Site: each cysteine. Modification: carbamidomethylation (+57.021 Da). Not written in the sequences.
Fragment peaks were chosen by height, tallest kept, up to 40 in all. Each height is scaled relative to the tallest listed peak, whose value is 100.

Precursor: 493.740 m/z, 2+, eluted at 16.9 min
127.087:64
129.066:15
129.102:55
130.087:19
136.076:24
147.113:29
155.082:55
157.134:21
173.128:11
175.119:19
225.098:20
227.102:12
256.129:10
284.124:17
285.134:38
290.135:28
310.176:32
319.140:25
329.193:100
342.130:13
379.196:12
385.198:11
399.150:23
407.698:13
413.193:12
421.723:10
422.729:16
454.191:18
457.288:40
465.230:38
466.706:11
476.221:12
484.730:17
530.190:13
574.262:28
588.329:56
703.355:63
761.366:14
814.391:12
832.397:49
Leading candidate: GPEDMKPGR
Certainty: 99%
Mods: none
Calculated monoisotopic mass: 985.4651 Da
Neutral mass: 985.465 Da
Residues the ladder does not order: P7-G8
Peaks accounted for:
127.087:64 = a2+
129.066:15 = ?
129.102:55 = ?
130.087:19 = ?
136.076:24 = ?
147.113:29 = ?
155.082:55 = b2+
157.134:21 = ?
173.128:11 = ?
175.119:19 = y1+
225.098:20 = ?
227.102:12 = int(PE)
256.129:10 = a3+
284.124:17 = b3+
285.134:38 = ?
290.135:28 = ?
310.176:32 = ?
319.140:25 = ?
329.193:100 = y3+
342.130:13 = int(PED)
379.196:12 = ?
385.198:11 = ?
399.150:23 = b4+
407.698:13 = y7-H2O++
413.193:12 = ?
421.723:10 = ?
422.729:16 = ?
454.191:18 = ?
457.288:40 = y4+
465.230:38 = y8++
466.706:11 = ?
476.221:12 = ?
484.730:17 = precursor-H2O++
530.190:13 = b5+
574.262:28 = ?
588.329:56 = y5+
703.355:63 = y6+
761.366:14 = ?
814.391:12 = y7-H2O+
832.397:49 = y7+

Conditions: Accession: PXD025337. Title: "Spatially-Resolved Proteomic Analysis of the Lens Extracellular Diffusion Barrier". The sample was obtained from Bos taurus. Recorded for this sample: material: lens cortex (laser capture microdissected). Protein digestion was performed with trypsin. MS instrument: Q Exactive Plus | fragmentation: HCD.